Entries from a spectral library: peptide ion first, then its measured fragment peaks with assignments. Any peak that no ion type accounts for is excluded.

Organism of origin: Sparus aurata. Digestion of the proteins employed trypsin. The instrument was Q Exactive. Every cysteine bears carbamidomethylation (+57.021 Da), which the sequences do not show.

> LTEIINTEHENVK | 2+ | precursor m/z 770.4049
-----
110.071: 12 = immonium H
129.101: 18 = y1-H2O
130.085: 18 = y1-NH3
147.112: 30 = y1
187.143: 36 = a2
197.127: 77 = b2-H2O
215.137: 56 = b2
231.096: 24 = int TE
243.132: 15 = int EI
326.168: 100 = b3-H2O
344.179: 87 = b3
429.267: 23 = a4
457.263: 34 = b4
489.261: 14 = y4
626.320: 32 = y5
713.854: 16 = y12++
714.354: 17 = y12++ isotope
856.405: 28 = y7
953.423: 18 = y8-NH3
970.450: 82 = y8
1066.513: 14 = y9-NH3
1083.533: 87 = y9
1196.613: 13 = y10
1197.609: 15 = y10 isotope
-----
Estimated confidence: 0.99